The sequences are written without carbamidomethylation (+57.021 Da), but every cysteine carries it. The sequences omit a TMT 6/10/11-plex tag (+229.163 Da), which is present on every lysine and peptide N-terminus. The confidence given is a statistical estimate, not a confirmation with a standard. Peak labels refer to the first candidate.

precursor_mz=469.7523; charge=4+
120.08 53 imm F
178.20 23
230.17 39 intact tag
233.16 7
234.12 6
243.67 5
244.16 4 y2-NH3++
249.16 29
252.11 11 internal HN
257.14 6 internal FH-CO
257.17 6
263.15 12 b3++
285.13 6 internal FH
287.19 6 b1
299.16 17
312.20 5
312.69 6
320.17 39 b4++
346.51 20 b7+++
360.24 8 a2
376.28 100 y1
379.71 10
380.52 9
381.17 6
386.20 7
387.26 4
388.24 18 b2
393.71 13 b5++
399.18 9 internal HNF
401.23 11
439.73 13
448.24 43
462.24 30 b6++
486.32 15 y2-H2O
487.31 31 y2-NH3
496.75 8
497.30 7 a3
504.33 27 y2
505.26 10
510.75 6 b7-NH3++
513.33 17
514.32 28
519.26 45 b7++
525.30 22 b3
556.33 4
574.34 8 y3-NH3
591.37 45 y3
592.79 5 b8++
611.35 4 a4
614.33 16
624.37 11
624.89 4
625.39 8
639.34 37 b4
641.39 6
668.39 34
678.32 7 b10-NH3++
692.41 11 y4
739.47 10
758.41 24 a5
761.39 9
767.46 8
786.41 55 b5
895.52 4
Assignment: GTHNFHNFTSQK
Confidence: secure
Competing matches: none
PTMs: only the fixed ones | Formula: C78[13C]8H128N22[15N]2O23 | Error: +0.4 ppm | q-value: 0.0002 | Precursor neutral mass: 1874.980 Da | Order not shown by the fragments: none

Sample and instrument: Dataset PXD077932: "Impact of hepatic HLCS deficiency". organism=Mus musculus. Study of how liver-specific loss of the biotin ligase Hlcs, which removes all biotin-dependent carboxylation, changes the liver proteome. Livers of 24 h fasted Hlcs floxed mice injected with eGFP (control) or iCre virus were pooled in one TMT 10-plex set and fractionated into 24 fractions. Protease for the digest: trypsin. Peptides were fragmented with HCD and the spectra were recorded on Orbitrap Fusion Lumos.